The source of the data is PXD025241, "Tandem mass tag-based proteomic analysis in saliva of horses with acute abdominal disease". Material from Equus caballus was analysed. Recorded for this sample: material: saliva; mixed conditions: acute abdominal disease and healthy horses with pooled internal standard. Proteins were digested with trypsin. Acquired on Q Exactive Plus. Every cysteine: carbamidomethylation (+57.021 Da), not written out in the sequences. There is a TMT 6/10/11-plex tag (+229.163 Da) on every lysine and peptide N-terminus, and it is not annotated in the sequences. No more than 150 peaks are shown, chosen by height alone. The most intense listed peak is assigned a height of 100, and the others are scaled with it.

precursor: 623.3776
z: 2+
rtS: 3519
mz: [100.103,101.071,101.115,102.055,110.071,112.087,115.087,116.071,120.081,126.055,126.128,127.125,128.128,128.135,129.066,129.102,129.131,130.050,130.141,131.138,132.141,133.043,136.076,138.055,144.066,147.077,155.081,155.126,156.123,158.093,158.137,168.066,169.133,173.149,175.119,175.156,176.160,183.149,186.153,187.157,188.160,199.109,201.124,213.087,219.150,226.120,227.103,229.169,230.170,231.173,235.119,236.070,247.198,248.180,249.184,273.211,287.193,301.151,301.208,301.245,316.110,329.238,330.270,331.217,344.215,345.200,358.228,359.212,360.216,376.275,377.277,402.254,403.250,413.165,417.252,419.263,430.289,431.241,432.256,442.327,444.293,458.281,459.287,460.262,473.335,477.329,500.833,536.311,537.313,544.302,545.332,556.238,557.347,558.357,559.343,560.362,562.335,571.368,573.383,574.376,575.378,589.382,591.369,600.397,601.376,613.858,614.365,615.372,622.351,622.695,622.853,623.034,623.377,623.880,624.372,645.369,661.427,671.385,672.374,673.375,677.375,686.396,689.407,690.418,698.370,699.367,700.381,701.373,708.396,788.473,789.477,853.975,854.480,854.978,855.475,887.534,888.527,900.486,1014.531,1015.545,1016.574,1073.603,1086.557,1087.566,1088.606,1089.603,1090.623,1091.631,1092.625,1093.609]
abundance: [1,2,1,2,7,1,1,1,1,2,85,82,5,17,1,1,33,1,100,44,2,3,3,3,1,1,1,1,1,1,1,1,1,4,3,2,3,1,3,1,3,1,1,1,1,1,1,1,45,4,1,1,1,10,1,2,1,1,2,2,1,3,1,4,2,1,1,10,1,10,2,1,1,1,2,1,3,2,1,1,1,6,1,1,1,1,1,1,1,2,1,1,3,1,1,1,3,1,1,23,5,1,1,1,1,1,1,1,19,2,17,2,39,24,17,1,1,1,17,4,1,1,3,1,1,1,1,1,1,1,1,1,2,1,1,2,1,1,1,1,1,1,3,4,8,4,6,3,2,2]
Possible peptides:
  EVVDPTK (confident)
Molecular formula: C50[13C]8H98N10[15N]2O17; Calculated monoisotopic mass: 1244.7382 Da; Precursor error: +2.0 ppm; Matched intensity: 72%; Bonds covered: 6 of 6; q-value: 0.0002; Precursor neutral mass: 1244.741 Da; Residues whose order the peaks leave open: none
Identified fragments: tag reporter 130.141, tag reporter 126.128, tag reporter 127.125, cleaved tag 230.170, tag reporter 131.138, p++ 623.377, tag reporter 129.131, p++ isotope 623.880, y3 574.376, tag reporter 128.135, b4 672.374, b1 359.212, y1 376.275, b2 458.281, tag reporter 128.128, y3 isotope 575.378, cleaved tag isotope 231.173, a1 331.217, b4 isotope 673.375, y4 689.407, b3 557.347, a2 430.289, tag reporter isotope 132.141, E immonium 102.055, y1 isotope 377.277, y6 887.534, y2 477.329, y5 788.473, b2 isotope 459.287, b1 isotope 360.216, p-H2O++ 614.365, y4-H2O 671.385, y5 isotope 789.477, y4++ 345.200